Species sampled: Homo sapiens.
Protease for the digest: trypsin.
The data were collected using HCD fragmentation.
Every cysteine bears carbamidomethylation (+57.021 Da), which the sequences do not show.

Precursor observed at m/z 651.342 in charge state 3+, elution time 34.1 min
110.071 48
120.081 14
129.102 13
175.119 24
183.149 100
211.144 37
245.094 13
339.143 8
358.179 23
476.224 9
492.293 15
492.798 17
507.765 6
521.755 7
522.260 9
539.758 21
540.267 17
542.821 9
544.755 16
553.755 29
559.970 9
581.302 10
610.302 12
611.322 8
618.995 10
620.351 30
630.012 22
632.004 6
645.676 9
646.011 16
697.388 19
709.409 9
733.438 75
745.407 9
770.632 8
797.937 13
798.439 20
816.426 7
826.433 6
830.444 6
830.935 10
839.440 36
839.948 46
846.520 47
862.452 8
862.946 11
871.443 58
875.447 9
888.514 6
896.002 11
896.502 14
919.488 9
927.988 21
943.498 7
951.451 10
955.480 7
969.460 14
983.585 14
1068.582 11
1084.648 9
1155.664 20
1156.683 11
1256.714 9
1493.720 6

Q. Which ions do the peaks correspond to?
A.
110.071  H immonium
120.081  F immonium
175.119  y1
183.149  a2
211.144  b2
339.143  internal-SNH
358.179  b3
476.224  b9-H2O(2+)
492.293  y8(2+)
492.798  y8(2+) 13C
542.821  y9(2+)
544.755  b10-H2O(2+)
553.755  b10(2+)
581.302  y15(3+)
610.302  b11(2+)
618.995  y16(3+)
620.351  y5
630.012  precursor-CH4SO(3+)
645.676  precursor-NH3(3+)
646.011  precursor-NH3(3+) 13C
697.388  y12(2+)
733.438  y6
745.407  y13-H2O(2+)
839.440  y15-CH4SO(2+)
839.948  y15-CH4SO(2+) 13C
846.520  y7
871.443  y15(2+)
927.988  y16(2+)
983.585  y8
1155.664  y10
1256.714  y11

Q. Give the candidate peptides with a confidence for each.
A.
* PIM(ox)SNHTATHILNFALR (prob. 0.99)